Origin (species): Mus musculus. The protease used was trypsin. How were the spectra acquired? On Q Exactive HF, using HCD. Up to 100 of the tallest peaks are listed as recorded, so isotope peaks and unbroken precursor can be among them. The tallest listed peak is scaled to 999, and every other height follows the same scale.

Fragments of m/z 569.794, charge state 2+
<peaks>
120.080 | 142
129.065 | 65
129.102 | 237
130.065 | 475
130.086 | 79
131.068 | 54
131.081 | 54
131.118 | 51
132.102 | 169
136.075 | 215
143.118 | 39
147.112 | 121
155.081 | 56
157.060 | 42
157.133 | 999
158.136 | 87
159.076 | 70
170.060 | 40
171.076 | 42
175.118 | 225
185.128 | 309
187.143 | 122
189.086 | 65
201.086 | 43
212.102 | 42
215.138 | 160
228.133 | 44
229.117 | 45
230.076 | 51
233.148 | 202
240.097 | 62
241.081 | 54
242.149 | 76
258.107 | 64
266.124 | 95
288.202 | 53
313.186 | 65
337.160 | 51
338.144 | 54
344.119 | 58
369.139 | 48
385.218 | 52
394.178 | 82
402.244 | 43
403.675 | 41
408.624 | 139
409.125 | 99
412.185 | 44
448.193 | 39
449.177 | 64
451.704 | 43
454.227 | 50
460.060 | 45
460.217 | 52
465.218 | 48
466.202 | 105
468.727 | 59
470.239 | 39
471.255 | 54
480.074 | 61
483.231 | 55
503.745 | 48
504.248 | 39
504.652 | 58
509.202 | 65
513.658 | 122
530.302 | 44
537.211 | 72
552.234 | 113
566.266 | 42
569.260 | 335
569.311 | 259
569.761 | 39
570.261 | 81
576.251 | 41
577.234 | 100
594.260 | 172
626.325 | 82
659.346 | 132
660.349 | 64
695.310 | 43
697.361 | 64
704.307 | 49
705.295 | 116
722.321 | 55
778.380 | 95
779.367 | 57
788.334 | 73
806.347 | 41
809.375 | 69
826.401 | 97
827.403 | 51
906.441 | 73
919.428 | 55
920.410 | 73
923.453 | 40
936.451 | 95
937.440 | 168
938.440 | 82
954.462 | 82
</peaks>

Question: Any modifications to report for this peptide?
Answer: No reportable modification.

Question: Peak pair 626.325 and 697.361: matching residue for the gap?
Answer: The gap is 71.036, which matches alanine (A), residue mass 71.037.

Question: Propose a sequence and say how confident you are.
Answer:
1. ALQEAHQQTL (confident, 99%)

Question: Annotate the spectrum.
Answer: 157.133 a_2, 185.128 b_2, 233.148 y_2, 132.102 y_1, 937.440 y_8-17, 215.138 y_2-18, 466.202 int. QEAH, 826.401 y_7, 778.380 b_7, 936.451 y_8-18, 158.136 a_2 isotope, 954.462 y_8, 938.440 y_8-17 isotope, 626.325 y_5, 906.441 b_8, 809.375 y_7-17, 313.186 b_3, 697.361 y_6, 468.727 y_8-18^2, 471.255 y_4-18, 338.144 int. EAH, 827.403 y_7 isotope, 337.160 int. AHQ, 465.218 int. AHQQ

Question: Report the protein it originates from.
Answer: Myosin-2 (Myh2, G3UW82), residues 1005 to 1014 (other genes whose proteins hold it: 4).

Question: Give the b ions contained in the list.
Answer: b2, b3, b7 and b8.

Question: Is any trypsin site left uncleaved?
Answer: None were missed.